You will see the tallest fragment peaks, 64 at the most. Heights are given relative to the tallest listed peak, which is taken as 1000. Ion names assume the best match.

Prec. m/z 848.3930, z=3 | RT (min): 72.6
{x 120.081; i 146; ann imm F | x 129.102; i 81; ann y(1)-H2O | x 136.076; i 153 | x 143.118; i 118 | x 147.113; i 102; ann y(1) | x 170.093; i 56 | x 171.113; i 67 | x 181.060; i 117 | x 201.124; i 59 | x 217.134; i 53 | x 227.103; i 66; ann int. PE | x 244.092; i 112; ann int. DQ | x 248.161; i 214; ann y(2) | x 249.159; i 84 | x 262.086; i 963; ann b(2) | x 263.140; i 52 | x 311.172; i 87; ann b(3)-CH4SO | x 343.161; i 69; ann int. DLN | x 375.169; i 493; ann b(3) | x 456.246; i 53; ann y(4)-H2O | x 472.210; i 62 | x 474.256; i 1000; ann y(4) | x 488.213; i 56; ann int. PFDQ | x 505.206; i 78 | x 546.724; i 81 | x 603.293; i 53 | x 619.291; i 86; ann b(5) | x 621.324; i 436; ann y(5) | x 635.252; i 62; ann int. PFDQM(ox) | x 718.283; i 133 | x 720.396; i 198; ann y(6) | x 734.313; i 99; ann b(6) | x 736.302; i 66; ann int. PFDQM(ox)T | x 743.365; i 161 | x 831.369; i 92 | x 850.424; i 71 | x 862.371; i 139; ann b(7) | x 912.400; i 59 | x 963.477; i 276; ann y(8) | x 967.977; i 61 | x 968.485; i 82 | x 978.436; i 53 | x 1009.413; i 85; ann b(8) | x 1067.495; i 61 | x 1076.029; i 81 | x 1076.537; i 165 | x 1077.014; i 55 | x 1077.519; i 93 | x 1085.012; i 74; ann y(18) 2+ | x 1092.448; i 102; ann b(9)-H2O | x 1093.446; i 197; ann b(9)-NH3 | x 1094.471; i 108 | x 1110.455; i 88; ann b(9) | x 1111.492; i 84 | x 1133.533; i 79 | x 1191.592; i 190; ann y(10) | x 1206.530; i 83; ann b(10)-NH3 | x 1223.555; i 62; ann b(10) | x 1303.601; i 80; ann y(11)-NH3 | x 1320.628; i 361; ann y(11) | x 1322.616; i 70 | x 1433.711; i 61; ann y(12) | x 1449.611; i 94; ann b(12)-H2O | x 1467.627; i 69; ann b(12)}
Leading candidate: NM(ox)IPFDQM(ox)TIEDLNEVFPETK
Certainty: 99%
Lower-ranked matches: n/a
Molecular formula: C111H171N25O39S2; Backbone bonds with an ion: 16 of 20; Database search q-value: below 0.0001; Precursor neutral mass: 2542.157 Da; Order not fixed by the main ion series: N1-M2, P4-F5, N14-E15, P18-E19

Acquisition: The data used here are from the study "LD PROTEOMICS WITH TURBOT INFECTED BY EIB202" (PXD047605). Species of origin: Scophthalmus maximus. Conditions of this sample: material: liver lipid droplets; time: 48 hours post-injection; treatment: PBS injection (control). Cleaved with trypsin. Instrument = Q Exactive HF; fragmentation = HCD.